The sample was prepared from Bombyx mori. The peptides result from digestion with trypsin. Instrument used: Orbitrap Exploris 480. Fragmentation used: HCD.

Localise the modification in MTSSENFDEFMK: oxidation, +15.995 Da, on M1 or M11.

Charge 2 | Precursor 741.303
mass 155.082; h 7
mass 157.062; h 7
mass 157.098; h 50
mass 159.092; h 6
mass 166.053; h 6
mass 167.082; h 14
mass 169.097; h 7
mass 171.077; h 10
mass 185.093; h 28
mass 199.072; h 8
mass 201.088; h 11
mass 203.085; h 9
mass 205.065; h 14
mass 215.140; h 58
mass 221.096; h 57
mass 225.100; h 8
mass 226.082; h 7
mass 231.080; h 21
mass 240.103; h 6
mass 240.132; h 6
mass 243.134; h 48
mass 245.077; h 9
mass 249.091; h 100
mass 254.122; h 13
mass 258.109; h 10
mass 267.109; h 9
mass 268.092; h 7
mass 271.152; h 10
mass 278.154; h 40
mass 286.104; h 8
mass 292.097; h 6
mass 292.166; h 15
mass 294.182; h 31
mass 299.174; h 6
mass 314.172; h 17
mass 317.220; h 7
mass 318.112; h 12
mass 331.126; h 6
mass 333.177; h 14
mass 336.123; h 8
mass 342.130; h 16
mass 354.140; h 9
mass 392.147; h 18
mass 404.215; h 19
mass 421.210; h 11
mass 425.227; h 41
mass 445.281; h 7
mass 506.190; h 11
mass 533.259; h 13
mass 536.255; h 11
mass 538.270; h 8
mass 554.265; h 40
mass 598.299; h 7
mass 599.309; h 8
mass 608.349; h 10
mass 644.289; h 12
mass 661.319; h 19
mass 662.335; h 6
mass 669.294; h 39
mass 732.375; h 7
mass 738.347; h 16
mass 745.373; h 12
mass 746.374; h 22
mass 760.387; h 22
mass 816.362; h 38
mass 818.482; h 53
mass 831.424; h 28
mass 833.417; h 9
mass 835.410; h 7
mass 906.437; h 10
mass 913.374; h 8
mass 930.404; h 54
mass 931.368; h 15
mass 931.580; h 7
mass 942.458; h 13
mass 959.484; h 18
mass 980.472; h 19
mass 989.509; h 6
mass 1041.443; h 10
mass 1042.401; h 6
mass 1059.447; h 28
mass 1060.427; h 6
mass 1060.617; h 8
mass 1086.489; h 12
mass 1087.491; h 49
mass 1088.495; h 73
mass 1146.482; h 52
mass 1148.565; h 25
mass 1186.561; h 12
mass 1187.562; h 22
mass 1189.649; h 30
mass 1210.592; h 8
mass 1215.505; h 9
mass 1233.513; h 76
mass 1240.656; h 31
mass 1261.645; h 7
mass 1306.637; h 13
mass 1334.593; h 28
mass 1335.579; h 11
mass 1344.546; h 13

The evidence from b2 at 249.091, y7 at 930.404 and y10 at 1233.513 fits M1 and not M11. So it is M1: M(ox)TSSENFDEFMK.

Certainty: 99%
Fragment ions:
185.093 b2-64
221.096 a2
231.080 b2-18
249.091 b2
278.154 y2
318.112 b3-18
331.126 internal SEN
336.123 b3
392.147 internal FDE
425.227 y3
506.190 internal ENFD
536.255 y4-18
554.265 y4
669.294 y5
816.362 y6
913.374 y7-17
930.404 y7
1041.443 y8-18
1059.447 y8
1146.482 y9
1215.505 y10-18
1233.513 y10
Probably mixed in: YKEELPLYQGLK (2+, m/z 740.91): b2 292.166, y3 317.220, b3 421.210, y4 445.281, b6 760.387, y7 818.482, y10 1189.649